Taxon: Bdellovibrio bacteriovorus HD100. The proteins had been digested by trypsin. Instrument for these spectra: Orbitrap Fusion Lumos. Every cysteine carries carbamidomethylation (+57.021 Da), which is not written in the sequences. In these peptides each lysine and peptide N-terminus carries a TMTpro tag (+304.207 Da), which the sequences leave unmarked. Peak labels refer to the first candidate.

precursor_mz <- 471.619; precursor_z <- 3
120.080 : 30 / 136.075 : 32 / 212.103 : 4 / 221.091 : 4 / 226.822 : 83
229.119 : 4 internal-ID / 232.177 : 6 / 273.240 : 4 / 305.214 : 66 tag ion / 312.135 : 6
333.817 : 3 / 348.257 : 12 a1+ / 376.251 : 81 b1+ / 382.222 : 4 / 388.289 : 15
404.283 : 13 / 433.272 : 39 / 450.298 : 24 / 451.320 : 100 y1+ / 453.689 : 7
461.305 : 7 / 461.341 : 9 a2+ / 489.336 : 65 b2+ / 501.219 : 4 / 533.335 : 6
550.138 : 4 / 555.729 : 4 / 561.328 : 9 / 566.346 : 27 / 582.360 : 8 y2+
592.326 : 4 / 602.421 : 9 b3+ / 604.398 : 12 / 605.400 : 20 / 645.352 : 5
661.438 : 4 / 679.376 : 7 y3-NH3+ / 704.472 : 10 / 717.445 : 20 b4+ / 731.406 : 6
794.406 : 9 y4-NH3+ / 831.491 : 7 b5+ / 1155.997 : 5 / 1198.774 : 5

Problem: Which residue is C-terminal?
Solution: Lysine [K].

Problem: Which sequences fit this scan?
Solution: ALIDNMK
Probability: 0.99
Could also be: none close

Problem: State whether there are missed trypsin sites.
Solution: The peptide contains none.

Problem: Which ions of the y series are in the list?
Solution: y1 and y2.